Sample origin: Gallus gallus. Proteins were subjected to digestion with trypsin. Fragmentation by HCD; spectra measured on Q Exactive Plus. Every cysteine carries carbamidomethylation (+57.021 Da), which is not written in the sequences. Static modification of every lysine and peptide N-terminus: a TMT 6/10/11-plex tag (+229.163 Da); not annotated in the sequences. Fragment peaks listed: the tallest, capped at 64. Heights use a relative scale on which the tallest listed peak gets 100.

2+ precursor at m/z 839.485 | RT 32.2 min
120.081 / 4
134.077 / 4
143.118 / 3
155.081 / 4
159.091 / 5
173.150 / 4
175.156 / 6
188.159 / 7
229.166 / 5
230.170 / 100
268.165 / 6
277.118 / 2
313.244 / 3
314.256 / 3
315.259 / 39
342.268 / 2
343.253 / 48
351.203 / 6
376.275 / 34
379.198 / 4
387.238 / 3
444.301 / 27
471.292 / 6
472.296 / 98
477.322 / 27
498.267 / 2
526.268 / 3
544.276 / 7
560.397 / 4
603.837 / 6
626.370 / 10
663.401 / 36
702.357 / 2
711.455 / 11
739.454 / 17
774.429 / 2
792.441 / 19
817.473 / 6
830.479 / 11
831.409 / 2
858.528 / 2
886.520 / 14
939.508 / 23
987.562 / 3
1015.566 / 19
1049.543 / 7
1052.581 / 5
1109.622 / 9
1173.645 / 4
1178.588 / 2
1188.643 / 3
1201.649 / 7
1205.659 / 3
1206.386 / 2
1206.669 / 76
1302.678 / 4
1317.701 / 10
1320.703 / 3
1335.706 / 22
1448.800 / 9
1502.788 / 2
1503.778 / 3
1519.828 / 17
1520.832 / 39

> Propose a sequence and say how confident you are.
IEPGLFEWTK
Assignment confidence: near certain

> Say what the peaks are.
376.275: y1
477.322: y2
663.401: y3
792.441: y4
939.508: y5
1109.622: y7
1206.669: y8
603.837: y8^2+
1335.706: y9
343.253: b1
472.296: b2
626.370: b4
739.454: b5
886.520: b6
1015.566: b7
1201.649: b8
1302.678: b9
774.429: y4-H2O
1317.701: y9-H2O
315.259: a1
444.301: a2
711.455: a5
858.528: a6
987.562: a7
1173.645: a8
830.479: precursor-H2O^2+
155.081: int PG
268.165: int PGL
277.118: int FE
544.276: int PGLFE
120.081: F immonium
159.091: W immonium
230.170: whole tag

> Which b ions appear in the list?
b1, b2, b4, b5, b6, b7, b8 and b9.

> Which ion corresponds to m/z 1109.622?
Peak m/z 1109.622 -> y7: the last 7 residues (GLFEWTK), charge 1+.